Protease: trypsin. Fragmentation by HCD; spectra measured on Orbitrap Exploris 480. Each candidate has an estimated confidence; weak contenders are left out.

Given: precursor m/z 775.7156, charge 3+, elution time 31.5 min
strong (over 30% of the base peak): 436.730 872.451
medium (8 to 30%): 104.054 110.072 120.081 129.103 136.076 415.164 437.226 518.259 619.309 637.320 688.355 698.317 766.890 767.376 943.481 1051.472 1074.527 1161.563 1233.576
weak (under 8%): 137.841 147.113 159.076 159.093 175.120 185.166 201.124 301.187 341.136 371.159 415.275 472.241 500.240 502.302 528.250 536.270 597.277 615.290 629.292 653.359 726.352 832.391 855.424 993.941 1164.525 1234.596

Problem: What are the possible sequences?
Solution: TGTYLTPMGEISMAPSGEVQQK (confidence 0.99)

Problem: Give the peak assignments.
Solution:
- 147.113: y1
- 502.302: y4
- 688.355: y6
- 872.451: y8
- 436.730: y8^2
- 943.481: y9
- 472.241: y9^2
- 1074.527: y10
- 1161.563: y11
- 159.076: b2
- 536.270: b5
- 637.320: b6
- 1051.472: b10
- 129.103: y1-H2O
- 855.424: y8-NH3
- 518.259: b5-H2O
- 619.309: b6-H2O
- 1233.576: b12-H2O
- 201.124: internal IS
- 371.159: internal PSGE
- 415.164: internal PMGE
- 528.250: internal PMGEI
- 104.054: M immonium
- 136.076: Y immonium

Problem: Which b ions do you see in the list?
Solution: b2, b5, b6 and b10.

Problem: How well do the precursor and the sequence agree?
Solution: m/z (calc) = 775.7082; error = +9.5 ppm.

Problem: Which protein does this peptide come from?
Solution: Branched-chain amino acid ABC transporter substrate-binding protein (C3Y92_17535, A0A4P6HNW2, Solidesulfovibrio carbinolicus), residues 349 to 370.

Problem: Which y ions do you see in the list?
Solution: y1, y4, y6, y8, y9, y10 and y11.